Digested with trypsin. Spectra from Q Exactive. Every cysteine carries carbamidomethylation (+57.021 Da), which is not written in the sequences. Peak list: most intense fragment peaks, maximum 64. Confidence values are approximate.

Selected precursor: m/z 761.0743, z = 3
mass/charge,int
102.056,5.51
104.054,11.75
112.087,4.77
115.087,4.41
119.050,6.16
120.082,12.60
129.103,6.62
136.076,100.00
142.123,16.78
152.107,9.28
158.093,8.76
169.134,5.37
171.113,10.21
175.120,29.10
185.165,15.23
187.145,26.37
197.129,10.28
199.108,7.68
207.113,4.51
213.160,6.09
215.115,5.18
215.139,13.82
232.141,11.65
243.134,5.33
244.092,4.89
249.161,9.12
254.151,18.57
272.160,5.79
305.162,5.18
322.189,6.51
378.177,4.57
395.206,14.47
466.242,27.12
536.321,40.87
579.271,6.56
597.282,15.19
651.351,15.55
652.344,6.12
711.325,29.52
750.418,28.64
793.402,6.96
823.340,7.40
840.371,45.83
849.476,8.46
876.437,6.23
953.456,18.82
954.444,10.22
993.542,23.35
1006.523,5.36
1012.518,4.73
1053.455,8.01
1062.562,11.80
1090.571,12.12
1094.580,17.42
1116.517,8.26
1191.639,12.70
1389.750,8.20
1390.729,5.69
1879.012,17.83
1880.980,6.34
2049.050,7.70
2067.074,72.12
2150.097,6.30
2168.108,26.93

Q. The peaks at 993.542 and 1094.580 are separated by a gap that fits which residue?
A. The two peaks differ by 101.038; this matches threonine (T), residue mass 101.048.

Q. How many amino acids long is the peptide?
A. Peptide length = 21 residues.

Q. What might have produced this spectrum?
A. LTGMSFRVPTPTGSVVDLTFR
Match confidence: 99%

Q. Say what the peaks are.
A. {"104.054": "M immonium", "112.087": "R-NH3 immonium", "120.082": "F immonium", "158.093": "y1-NH3", "171.113": "int(PT-CO)", "175.120": "y1", "187.145": "a2", "197.129": "b2-H2O", "199.108": "int(PT)", "215.139": "b2", "254.151": "b3-H2O", "272.160": "b3", "305.162": "y2-NH3", "322.189": "y2", "536.321": "y4", "651.351": "y5", "750.418": "y6", "793.402": "b7", "849.476": "y7", "993.542": "y9", "1090.571": "b10", "1094.580": "y10", "1191.639": "y11", "1389.750": "y13", "1879.012": "y17", "2049.050": "y19-H2O", "2067.074": "y19", "2150.097": "y20-H2O", "2168.108": "y20"}
Likely also present: VLGTGMYTDDLYLENMAYGR/3 at m/z 761.36, with b2 213.160, y2 232.141, y3 395.206, y4 466.242, y5 597.282, y6 711.325, y7 840.371, y8 953.456, b10 1053.455, y9 1116.517